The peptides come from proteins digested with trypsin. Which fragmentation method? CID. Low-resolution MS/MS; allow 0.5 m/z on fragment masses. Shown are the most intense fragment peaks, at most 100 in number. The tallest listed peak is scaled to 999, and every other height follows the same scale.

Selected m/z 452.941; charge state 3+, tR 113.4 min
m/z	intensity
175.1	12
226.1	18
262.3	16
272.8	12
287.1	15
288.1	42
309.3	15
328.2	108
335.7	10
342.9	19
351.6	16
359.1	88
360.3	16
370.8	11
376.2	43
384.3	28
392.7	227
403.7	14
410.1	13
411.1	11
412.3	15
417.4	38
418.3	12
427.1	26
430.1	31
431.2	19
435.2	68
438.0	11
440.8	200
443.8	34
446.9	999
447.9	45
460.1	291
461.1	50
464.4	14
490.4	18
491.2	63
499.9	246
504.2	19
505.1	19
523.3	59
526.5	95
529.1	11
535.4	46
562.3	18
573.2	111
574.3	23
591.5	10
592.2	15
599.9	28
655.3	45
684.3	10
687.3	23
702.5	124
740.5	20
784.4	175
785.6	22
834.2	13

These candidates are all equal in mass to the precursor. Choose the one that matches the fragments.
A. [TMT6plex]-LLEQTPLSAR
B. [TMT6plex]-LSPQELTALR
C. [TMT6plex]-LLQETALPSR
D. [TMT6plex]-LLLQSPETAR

B. Series b and y, matched ions: 2 for A, 13 for B, 4 for C and 5 for D.

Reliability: confident
Matched peaks: prec-H2O^3 (446.9), y4 (460.1), b7^2 (499.9), b5^2 (392.7), b5 (784.4), y5 (573.2), b4^2 (328.2), y3 (359.1), y4+i (461.1), b8^2 (535.4), b4 (655.3), y2 (288.1), b2 (430.1), y5+i (574.3), b5+i (785.6)